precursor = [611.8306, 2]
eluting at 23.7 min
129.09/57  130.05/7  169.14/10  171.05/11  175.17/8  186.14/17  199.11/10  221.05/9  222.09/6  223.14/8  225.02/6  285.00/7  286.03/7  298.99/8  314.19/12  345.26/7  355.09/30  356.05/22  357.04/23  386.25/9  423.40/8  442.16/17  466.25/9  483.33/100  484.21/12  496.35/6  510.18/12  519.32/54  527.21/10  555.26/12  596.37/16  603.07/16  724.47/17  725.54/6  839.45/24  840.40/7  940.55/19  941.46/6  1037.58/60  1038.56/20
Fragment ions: 175.17 y1 +R, 386.25 y4 +GPG, 483.33 y5 +P, 596.37 y6 +L, 298.99 y6^2, 724.47 y7 +Q, 839.45 y8 +D, 940.55 y9 +T, 1037.58 y10 +P, 519.32 y10^2, 186.14 b2 +GK, 314.19 b6^2, 496.35 b10^2, 466.25 y5-NH3, 169.14 b2-NH3, 603.07 precursor-H2O^2, 484.21 y5 M+1, 725.54 y7 M+1, 840.40 y8 M+1, 941.46 y9 M+1, 1038.56 y10 M+1
Putative IDs:
- GKPTDQLPGPGR | 0.99
Modified residues: none
Elemental formula: C52H87N17O17
Monoisotopic mass: 1221.6466 Da
Precursor error: +0.1 ppm
Share of listed intensity explained: 62%
Bonds covered: 9 of 11
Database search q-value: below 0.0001
Neutral mass: 1221.647 Da

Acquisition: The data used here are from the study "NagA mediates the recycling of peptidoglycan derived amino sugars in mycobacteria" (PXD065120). The sample was obtained from Mycolicibacterium smegmatis. Conditions of this sample: material: whole cells; medium: Middlebrook 7H9; time: mid-exponential phase (OD600 0.8); genotype: nagA deletion mutant. Proteins were cut into peptides with trypsin. Mass spectrometer used: Orbitrap Fusion. Fragments were measured at unit resolution, so match them within 0.5 m/z.